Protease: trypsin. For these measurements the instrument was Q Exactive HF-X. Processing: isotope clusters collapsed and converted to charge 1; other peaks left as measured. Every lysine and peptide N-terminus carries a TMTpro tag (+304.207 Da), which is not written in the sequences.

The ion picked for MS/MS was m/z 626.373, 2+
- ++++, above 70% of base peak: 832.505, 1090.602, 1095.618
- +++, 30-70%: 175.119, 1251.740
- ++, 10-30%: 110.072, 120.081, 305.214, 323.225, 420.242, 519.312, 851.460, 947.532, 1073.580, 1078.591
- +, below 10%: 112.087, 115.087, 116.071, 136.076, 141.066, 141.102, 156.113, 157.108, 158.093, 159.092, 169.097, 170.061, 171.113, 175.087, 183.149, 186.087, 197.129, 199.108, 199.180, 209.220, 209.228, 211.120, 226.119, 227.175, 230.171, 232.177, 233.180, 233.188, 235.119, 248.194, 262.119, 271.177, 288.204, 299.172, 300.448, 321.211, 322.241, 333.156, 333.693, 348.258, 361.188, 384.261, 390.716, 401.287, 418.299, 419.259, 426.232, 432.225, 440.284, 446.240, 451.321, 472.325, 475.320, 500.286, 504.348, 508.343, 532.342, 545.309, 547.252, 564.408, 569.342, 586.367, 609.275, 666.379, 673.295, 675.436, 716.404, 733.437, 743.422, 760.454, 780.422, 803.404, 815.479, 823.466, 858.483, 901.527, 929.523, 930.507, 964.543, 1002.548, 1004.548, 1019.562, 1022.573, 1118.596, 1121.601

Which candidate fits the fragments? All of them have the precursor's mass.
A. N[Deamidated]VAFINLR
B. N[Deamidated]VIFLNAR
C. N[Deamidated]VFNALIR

C, which is N[Deamidated]VFNALIR. Matching the b and y ions to the spectrum gives 7 for A, 5 for B and 13 for C.

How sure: very strong, 99%
Interpreted peaks: 832.505 [y7], 175.119 [y1], 1251.740 [precursor], 420.242 [b1], 120.081 [immonium F], 851.460 [b5], 519.312 [b2], 305.214 [cleaved tag], 780.422 [b4], 271.177 [y2-NH3], 666.379 [b3], 158.093 [y1-NH3], 733.437 [y6], 569.342 [y5-NH3], 964.543 [b6], 333.156 [internal FNA], 472.325 [y4], 432.225 [internal VFNA], 288.204 [y2], 361.188 [internal VFN], 112.087 [immonium R-NH3], 299.172 [internal NAL], 401.287 [y3], 823.466 [a5], 384.261 [y3-NH3], 446.240 [internal FNAL], 586.367 [y5], 815.479 [y7-NH3], 716.404 [y6-NH3], 157.108 [y1-H2O]